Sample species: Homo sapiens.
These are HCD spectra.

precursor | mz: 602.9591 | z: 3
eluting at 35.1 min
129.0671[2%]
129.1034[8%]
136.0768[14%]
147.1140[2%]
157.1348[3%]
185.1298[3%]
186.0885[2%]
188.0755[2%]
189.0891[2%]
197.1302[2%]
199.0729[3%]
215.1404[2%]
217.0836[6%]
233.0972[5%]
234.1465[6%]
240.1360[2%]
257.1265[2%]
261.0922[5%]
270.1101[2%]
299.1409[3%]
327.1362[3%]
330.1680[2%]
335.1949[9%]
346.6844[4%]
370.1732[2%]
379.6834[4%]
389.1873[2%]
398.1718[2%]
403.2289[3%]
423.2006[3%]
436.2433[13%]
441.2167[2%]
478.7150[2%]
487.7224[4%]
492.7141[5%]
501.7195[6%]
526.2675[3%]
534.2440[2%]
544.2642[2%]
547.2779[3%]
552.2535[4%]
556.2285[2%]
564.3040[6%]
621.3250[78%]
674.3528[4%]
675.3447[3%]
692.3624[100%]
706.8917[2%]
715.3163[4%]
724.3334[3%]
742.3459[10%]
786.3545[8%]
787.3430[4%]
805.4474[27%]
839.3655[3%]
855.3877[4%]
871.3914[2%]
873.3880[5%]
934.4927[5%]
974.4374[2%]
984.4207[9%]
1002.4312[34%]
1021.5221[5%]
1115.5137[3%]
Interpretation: (ac)-M(ox)AKYYASEIAGQTTSK
Chance of being right: 0.99
Other contenders: none in contention
Theoretical neutral mass: 1805.8506 Da
Error: +2.7 ppm
Intensity explained: 87%
Species: Homo sapiens
Order not fixed by the main ion series: M1-A2
Ions assigned: internal AG (129.0671); y1-H2O (129.1034); imm Y (136.0768); y1 (147.1140); internal IA-CO (157.1348); internal IA (185.1298); internal GQ (186.0885); internal TS (189.0891); internal SE-H2O (199.0729); internal SE (217.0836); a2 (233.0972); y2 (234.1465); internal AGQ (257.1265); b2 (261.0922); internal YY-CO (299.1409); internal YY (327.1362); internal SEI (330.1680); y3 (335.1949); y7++ (346.6844); b3 (389.1873); internal YYA (398.1718); y8++ (403.2289); y4 (436.2433); b8-H2O++ (492.7141); b8++ (501.7195); internal AKYY (526.2675); b4-H2O (534.2440); y5-NH3 (547.2779); b4 (552.2535); y5 (564.3040); y6 (621.3250); y7-H2O (674.3528); y7 (692.3624); b5 (715.3163); b6 (786.3545); y8 (805.4474); b7 (873.3880); y9 (934.4927); a8 (974.4374); b8-H2O (984.4207); b8 (1002.4312); y10 (1021.5221); b9 (1115.5137)